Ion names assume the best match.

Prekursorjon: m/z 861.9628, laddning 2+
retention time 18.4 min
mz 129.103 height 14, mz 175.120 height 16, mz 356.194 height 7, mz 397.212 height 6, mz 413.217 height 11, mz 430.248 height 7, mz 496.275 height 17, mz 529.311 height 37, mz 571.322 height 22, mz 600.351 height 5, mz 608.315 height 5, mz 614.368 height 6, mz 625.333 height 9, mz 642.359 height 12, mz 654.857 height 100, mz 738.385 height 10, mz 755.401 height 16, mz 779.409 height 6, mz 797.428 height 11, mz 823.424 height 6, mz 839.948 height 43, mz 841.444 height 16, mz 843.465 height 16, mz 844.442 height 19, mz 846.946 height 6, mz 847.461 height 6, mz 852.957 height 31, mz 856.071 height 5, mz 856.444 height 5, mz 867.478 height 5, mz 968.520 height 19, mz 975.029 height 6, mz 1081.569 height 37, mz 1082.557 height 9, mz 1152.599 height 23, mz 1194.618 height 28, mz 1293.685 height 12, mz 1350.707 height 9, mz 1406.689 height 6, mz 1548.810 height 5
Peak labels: y1 (175.120); y3-NH3 (356.194); b4-H2O (397.212); y4-NH3 (413.217); y5 (529.311); b5 (571.322); a6 (614.368); b6-NH3 (625.333); b6 (642.359); y12^2 (654.857); y7-NH3 (738.385); y7 (755.401); precursor-H2O^2 (852.957); b8 (867.478); b9 (968.520); y10 (1081.569); y11 (1152.599); b11 (1194.618); b12 (1293.685); b13 (1350.707); b15 (1548.810)
Putative peptide: SVLDRAPQTPEVGPTR
Estimated confidence: secure
Mods: none
Formula: C73H123N23O25
Share of listed intensity explained: 67%
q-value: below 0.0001
Protein match: Anthranilate synthase, component I (DVU_0465, Q72EV3)
Location: 238-253
Species: Nitratidesulfovibrio vulgaris
Order not fixed by the main ion series: S1-D4, P7-Q8, P10-E11, P14-T15

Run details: Organisms in this study: Nitratidesulfovibrio vulgaris str. Hildenborough and Methanococcus maripaludis S2. Experimental condition: material: whole cells; medium: CCMA medium, anaerobic, 37 °C; time: stationary phase. Protease used: trypsin. Measured on Orbitrap Exploris 480 (HCD).